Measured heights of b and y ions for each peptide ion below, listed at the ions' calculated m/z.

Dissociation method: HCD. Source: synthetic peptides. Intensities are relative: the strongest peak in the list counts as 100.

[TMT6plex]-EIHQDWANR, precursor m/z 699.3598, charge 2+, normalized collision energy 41
546.278: 100% "y4"
359.213: 80% "b1"
426.724: 53% "b5^2+"
472.297: 41% "b2"
175.119: 39% "y1"
852.441: 29% "b5"
609.356: 28% "b3"
926.423: 15% "y7"
1039.507: 14% "y8"
360.199: 12% "y3"
661.305: 11% "y5"
789.364: 11% "y6"
369.211: 10% "b4^2+"
737.414: 8% "b4"
289.162: 6% "y2"
555.282: 4% "b7^2+"
463.715: 3% "y7^2+"
519.764: 3% "b6^2+"
1038.521: 2% "b6"
520.257: 1% "y8^2+"
1109.558: 1% "b7"

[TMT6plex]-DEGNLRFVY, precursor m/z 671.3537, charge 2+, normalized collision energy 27
580.817: 100% "b8^2+"
457.748: 79% "b6^2+"
997.510: 55% "y8"
345.197: 50% "b1"
645.304: 45% "b4"
531.282: 39% "b7^2+"
868.468: 36% "y7"
474.240: 35% "b2"
758.388: 16% "b5"
182.081: 15% "y1"
281.150: 11% "y2"

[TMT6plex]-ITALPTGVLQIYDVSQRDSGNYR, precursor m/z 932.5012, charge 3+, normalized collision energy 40
628.423: 100% "b4"
515.339: 94% "b3"
596.279: 67% "y5"
444.302: 58% "b2"
591.286: 54% "y10^2+"
343.254: 47% "b1"
883.545: 39% "b7"
175.119: 37% "y1"
1084.540: 25% "y19^2+"
982.613: 23% "b8"
711.306: 14% "y6"
1181.566: 13% "y10"
338.182: 9% "y2"
509.247: 9% "y4"
826.524: 9% "b6"
1227.125: 9% "y22^2+"
1095.698: 7% "b9"
541.752: 5% "y9^2+"
1141.082: 5% "y20^2+"
1223.756: 5% "b10"
730.332: 4% "y12^2+"
985.490: 4% "y17^2+"
1176.601: 4% "y21^2+"
786.874: 3% "y13^2+"
907.445: 3% "y15^2+"
1082.497: 3% "y9"
452.225: 2% "y3"
648.800: 2% "y11^2+"
1036.014: 2% "y18^2+"

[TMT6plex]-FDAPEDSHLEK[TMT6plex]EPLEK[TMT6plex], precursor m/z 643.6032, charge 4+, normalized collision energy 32
722.445: 100% "y8^2+"
665.903: 81% "y7^2+"
715.455: 64% "y4"
619.653: 55% "b12^3+"
904.425: 54% "b6"
556.663: 46% "y10^3+"
991.457: 35% "b7"
564.762: 31% "b8^2+"
563.303: 29% "b3"
601.381: 28% "y6^2+"
492.266: 24% "b2"
527.652: 22% "y9^3+"
505.318: 18% "y2"
576.638: 18% "b11^3+"
685.825: 13% "b10^2+"
790.974: 13% "y9^2+"
376.276: 12% "y1"
621.304: 12% "b9^2+"
789.398: 12% "b5"
844.498: 10% "y5"
694.049: 9% "y14^3+"
358.231: 8% "y4^2+"
595.005: 8% "y11^3+"
618.402: 8% "y3"
652.003: 6% "b13^3+"
670.370: 6% "y13^3+"
732.712: 6% "b15^3+"
834.490: 6% "y10^2+"
892.004: 6% "y11^2+"
928.975: 6% "b12^2+"
689.698: 5% "b14^3+"
1005.051: 4% "y13^2+"
377.239: 3% "b1"
732.391: 3% "y15^3+"
956.525: 3% "y12^2+"
1128.516: 3% "b8"
660.355: 1% "b4"
864.454: 1% "b11^2+"

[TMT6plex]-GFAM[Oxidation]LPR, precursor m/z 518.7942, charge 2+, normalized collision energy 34
765.417: 100% "b5"
652.333: 97% "b4"
505.297: 90% "b3"
175.119: 79% "y1"
272.172: 72% "y2"
434.260: 34% "b2"
287.192: 31% "b1"
385.256: 21% "y3"
603.328: 10% "y5"
750.397: 7% "y6"
862.469: 7% "b6"

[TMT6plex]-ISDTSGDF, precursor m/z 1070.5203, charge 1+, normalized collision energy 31
545.313: 100% "b3"
905.441: 80% "b7"
343.254: 42% "b1"
646.361: 25% "b4"
733.393: 21% "b5"
430.286: 17% "b2"
790.414: 13% "b6"
425.167: 2% "y4"

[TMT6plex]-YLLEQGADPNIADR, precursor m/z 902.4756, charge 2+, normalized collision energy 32
685.363: 100% "y6"
175.119: 31% "y1"
1119.588: 27% "b8"
393.234: 20% "b1"
506.318: 19% "b2"
619.402: 14% "b3"
748.444: 12% "b4"
876.503: 7% "b5"
928.448: 3% "y9"
933.524: 3% "b6"
1004.561: 3% "b7"
1056.507: 3% "y10"
1298.634: 3% "y12"
361.183: 2% "y3"
1185.549: 2% "y11"
1411.718: 2% "y13"

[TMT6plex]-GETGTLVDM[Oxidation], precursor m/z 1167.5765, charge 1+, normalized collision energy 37
675.351: 100% "b5"
788.435: 64% "b6"
1002.531: 48% "b8"
416.234: 41% "b2"
574.303: 32% "b4"
887.504: 31% "b7"
517.282: 23% "b3"
287.192: 13% "b1"

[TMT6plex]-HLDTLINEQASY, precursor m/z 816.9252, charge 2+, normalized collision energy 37
809.472: 100% "b5"
696.388: 62% "b4"
922.556: 46% "b6"
595.340: 41% "b3"
1036.599: 20% "b7"
367.229: 18% "b1"
182.081: 16% "y1"
583.324: 16% "b8^2+"
1165.641: 14% "b8"
480.313: 11% "b2"
269.113: 10% "y2"
518.803: 9% "b7^2+"
461.782: 5% "b6^2+"
1293.700: 3% "b9"
340.150: 2% "y3"
682.872: 2% "b10^2+"

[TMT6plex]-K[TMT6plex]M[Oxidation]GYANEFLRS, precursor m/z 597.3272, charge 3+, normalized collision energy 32
570.318: 100% "b6^2+"
634.839: 92% "b7^2+"
522.303: 46% "y4"
708.373: 38% "b8^2+"
294.218: 30% "b1^2+"
765.389: 25% "y6"
836.426: 21% "y7"
477.778: 18% "b4^2+"
1056.511: 18% "y9"
764.915: 16% "b9^2+"
513.296: 15% "b5^2+"
651.346: 10% "y5"
262.151: 8% "y2"
587.428: 8% "b1"
367.735: 7% "b2^2+"
375.235: 7% "y3"
396.246: 7% "b3^2+"
106.050: 5% "y1"
999.489: 5% "y8"
1415.739: 5% "b8"

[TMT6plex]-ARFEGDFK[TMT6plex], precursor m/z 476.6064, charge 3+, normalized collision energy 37
453.238: 100% "b6^2+"
523.344: 83% "y2"
376.276: 54% "y1"
695.393: 41% "y4"
905.468: 25% "b6"
367.213: 19% "b4^2+"
638.371: 17% "y3"
229.158: 13% "b2^2+"
824.435: 9% "y5"
971.504: 8% "y6"
301.207: 7% "b1"
526.772: 5% "b7^2+"
1052.536: 5% "b7"
262.176: 3% "y2^2+"
395.724: 3% "b5^2+"
457.308: 3% "b2"
564.306: 3% "y7^2+"
733.419: 3% "b4"
790.441: 3% "b5"
604.377: 2% "b3"